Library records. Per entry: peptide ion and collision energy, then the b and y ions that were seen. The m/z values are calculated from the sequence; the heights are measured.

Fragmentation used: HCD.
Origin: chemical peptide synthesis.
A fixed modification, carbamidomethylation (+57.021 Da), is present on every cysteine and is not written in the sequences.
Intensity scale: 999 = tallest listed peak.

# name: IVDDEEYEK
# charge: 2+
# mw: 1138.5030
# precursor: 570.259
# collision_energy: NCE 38
147.113 539 y1
213.160 350 b2
276.155 330 y2
439.219 649 y3
568.261 210 y4
697.304 300 y5
812.331 260 y6
927.358 999 y7
993.405 100 b8
1026.426 450 y8

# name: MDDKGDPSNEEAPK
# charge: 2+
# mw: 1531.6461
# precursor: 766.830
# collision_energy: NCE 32
147.113 120 y1
244.166 679 y2
315.203 190 y3
362.102 110 b3
444.245 60 y4
490.197 100 b4
547.218 80 b5
586.283 190 y11++
643.797 230 y12++
662.245 480 b6
687.331 60 y6
701.310 90 y13++
871.416 999 y8
986.443 130 y9
1043.464 559 y10
1289.495 150 b12

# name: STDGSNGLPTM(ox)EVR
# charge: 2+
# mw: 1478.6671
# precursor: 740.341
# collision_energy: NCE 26
175.119 40 y1
189.087 30 b2
274.187 30 y2
304.114 20 b3
361.135 20 b4
403.230 20 y3
448.167 20 b5
550.265 10 y4
562.210 20 b6
619.232 30 b7
646.301 20 y12++
651.313 20 y5
732.316 90 b8
748.366 999 y6
861.450 70 y7
918.471 160 y8
1032.514 100 y9
1119.546 30 y10
1176.568 40 y11
1291.595 30 y12

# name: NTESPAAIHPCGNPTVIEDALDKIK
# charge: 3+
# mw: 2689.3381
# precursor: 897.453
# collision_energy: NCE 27
147.113 37 y1
216.098 777 b2
260.197 37 y2
345.140 185 b3
388.292 92 y3
432.173 278 b4
503.319 37 y4
522.800 55 y9++
616.403 37 y5
671.385 148 y12++
675.299 37 b13++
687.440 92 y6
774.349 19 b15++
784.384 37 b8
802.467 92 y7
823.883 37 b16++
880.425 55 b17++
885.459 296 y16++
921.442 74 b9
931.509 166 y8
953.988 222 y17++
1010.530 111 y18++
1044.594 259 y9
1046.049 92 y19++
1081.567 92 y20++
1130.094 999 y21++
1143.662 92 y10
1173.610 796 y22++
1216.082 37 b23++
1238.131 518 y23++
1244.710 37 y11
1341.762 74 y12
1349.590 74 b13
1769.910 92 y16

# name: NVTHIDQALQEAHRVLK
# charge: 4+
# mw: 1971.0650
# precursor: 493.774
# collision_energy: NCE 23
147.113 20 y1
214.119 112 b2
362.235 20 y6++
365.221 41 y9+++
388.900 20 y10+++
404.701 20 b7++
426.756 31 y7++
440.220 10 b8++
490.785 224 y8++
547.327 255 y9++
553.309 61 y14+++
582.846 163 y10++
586.992 999 y15+++
609.327 20 b16+++
620.015 153 y16+++
646.875 31 y11++
680.336 20 b6
704.389 61 y12++
760.931 71 y13++
808.395 10 b7
879.432 20 b8

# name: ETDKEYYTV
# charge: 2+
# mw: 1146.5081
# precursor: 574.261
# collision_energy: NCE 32
118.086 529 y1
219.134 999 y2
231.098 60 b2
474.219 100 b4
603.262 150 b5
766.325 330 b6
917.425 50 y7
929.389 190 b7
1018.473 20 y8
1030.436 50 b8

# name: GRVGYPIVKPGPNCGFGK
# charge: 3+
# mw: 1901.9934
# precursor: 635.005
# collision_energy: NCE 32
147.113 90 y1
204.134 100 y2
214.130 10 b2
315.672 480 b6++
351.203 20 y3
372.214 30 b7++
390.179 50 y7++
408.224 20 y4
418.690 20 y8++
421.748 20 b8++
467.216 450 y9++
531.263 120 y10++
533.283 230 b5
568.255 60 y5
630.336 20 b6
682.298 30 y6
685.866 20 y13++
743.420 480 b7
776.906 20 b15++
779.350 140 y7
836.372 210 y8
842.488 549 b8
850.440 30 b16++
878.951 20 b17++
933.425 999 y9
970.583 250 b9
1061.520 100 y10
1124.657 10 b11
1160.588 30 y11

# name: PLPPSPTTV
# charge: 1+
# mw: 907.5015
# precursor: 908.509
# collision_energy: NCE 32
211.144 50 b2
308.197 20 b3
417.234 60 y4
492.282 20 b5
504.266 10 y5
601.319 60 y6
698.372 999 y7

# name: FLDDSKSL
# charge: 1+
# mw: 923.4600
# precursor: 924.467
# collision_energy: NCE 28
261.160 450 b2
347.229 529 y3
376.187 270 b3
434.261 470 y4
491.214 440 b4
578.246 539 b5
664.315 340 y6
706.341 629 b6
793.373 999 b7

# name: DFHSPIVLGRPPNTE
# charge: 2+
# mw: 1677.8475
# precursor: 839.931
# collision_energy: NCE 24
148.060 60 y1
400.162 589 b3
460.204 40 y4
487.194 999 b4
557.257 300 y5
584.246 30 b5
697.330 130 b6
708.883 320 y13++
713.358 60 y6
766.404 80 b14++
770.379 350 y7
782.418 200 y14++
796.399 150 b7
883.463 220 y8
909.483 170 b8
982.532 150 y9
1095.616 40 y10
1122.605 130 b10
1192.668 869 y11
1279.700 250 y12

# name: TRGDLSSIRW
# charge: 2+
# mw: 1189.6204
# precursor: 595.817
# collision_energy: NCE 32
205.097 255 y1
258.156 191 b2
315.178 21 b3
361.198 64 y2
430.204 786 b4
474.282 64 y3
493.773 999 b9++
543.289 106 b5
545.294 149 y9++
561.314 128 y4
630.321 128 b6
648.346 298 y5
717.353 425 b7
761.430 744 y6
830.437 298 b8
876.457 106 y7
933.479 893 y8

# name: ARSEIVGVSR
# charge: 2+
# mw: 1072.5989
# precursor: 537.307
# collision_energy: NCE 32
175.119 729 y1
228.146 280 b2
262.151 140 y2
315.178 50 b3
357.201 40 b7++
361.219 40 y3
418.241 490 y4
444.220 300 b4
450.251 20 b9++
501.788 110 y9++
517.309 559 y5
557.304 220 b5
630.393 500 y6
656.373 260 b6
713.394 559 b7
759.436 250 y7
812.462 330 b8
846.468 999 y8
899.495 230 b9